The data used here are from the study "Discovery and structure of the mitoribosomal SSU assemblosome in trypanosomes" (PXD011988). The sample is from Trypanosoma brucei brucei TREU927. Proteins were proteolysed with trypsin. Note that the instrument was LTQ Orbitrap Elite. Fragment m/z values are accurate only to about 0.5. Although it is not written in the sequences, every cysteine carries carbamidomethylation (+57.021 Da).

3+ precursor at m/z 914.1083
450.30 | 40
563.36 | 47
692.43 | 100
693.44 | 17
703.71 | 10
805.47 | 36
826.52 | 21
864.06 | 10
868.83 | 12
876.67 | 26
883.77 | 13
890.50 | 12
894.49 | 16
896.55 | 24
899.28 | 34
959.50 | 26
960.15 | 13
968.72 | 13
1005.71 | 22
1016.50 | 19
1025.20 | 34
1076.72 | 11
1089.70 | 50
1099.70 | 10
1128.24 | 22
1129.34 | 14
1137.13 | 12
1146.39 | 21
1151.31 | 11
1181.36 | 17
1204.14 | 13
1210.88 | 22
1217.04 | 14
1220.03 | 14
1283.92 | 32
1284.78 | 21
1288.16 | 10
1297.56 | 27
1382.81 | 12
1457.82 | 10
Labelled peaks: {"y3": 450.30, "y4": 563.36, "y5": 692.43, "y5 isotope": 693.44, "y6": 805.47, "b15^2": 868.83, "y7": 876.67, "b17-18^2": 959.50, "b17^2": 968.72, "y8": 1005.71, "b18^2": 1025.20, "b19^2": 1089.70, "b20-18^2": 1137.13, "b20^2": 1146.39, "b21^2": 1220.03, "b22^2": 1283.92, "y11": 1382.81, "b13": 1457.82}
Potential peptides:
* YKETEGGDYTTLVYDEAIELFQR: 0.90
Mods: none
Elemental formula: C123H182N28O43
Species: Trypanosoma brucei
Order taken from the database: Y1-L12, Y14-D15